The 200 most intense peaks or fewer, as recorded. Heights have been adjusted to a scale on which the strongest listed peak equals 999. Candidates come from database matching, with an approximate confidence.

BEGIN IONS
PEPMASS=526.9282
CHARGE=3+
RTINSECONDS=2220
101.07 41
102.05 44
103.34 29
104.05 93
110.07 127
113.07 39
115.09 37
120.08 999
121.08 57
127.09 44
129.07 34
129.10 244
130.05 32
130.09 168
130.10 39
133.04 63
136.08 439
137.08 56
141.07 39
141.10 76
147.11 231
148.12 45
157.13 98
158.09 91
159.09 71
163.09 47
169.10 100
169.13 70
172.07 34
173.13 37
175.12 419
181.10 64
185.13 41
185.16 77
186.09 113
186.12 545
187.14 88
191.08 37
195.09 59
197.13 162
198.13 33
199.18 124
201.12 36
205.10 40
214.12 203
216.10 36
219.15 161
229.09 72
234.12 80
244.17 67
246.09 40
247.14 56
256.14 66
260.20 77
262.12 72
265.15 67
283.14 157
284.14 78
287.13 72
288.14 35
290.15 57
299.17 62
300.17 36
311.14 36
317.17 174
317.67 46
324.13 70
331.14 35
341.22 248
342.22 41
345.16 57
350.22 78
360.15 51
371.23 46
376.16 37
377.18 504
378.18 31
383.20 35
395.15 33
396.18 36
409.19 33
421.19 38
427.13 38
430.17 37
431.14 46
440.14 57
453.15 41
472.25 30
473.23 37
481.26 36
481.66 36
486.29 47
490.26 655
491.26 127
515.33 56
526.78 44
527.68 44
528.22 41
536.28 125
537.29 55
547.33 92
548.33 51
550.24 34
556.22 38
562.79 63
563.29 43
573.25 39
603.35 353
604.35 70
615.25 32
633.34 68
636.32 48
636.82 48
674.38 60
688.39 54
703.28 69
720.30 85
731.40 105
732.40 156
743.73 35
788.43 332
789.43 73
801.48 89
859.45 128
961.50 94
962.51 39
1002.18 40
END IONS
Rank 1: NVMNGGFAGGALISDR
Confidence: near certain
Modifications: none; Chemical formula: C66H107N21O22S; Matched intensity: 49%; Residues the ladder does not order: N1-V2, N4-G6
Fragment matches: y1 at 175.12 | y2 at 290.15 | y3 at 377.18 | y4 at 490.26 | y5 at 603.35 | y6 at 674.38 | y7 at 731.40 | y8 at 788.43 | y9 at 859.45 | b2 at 214.12 | b3 at 345.16 | b6 at 573.25 | b7 at 720.30 | y1-NH3 at 158.09 | y3-NH3 at 360.15 | y4-H2O at 472.25 | y4-NH3 at 473.23 | b6-NH3 at 556.22 | b7-NH3 at 703.28 | a2 at 186.12 | internal-AG-CO at 101.07 | internal-AG at 129.07 | internal-AL-CO at 157.13 | internal-NG at 172.07 | internal-IS-CO at 173.13 | internal-AL at 185.13 | internal-AGG at 186.09 | internal-IS at 201.12 | internal-GF at 205.10 | internal-NGG at 229.09 | internal-MN at 246.09 | internal-GGF at 262.12 | internal-GGAL at 299.17 | internal-NGGF at 376.16 | imm(M) at 104.05 | imm(F) at 120.08 | imm(F) 13C at 121.08 | y3 13C at 378.18 | y4 13C at 491.26 | y5 13C at 604.35 | y8 13C at 789.43

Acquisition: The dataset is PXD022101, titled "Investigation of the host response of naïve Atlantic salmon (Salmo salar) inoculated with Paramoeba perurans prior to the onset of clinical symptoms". The sample is from Salmo salar. Experimental condition: material: blood serum. Protein digestion was performed with trypsin. For these measurements the instrument was Q Exactive and fragmentation was done by HCD.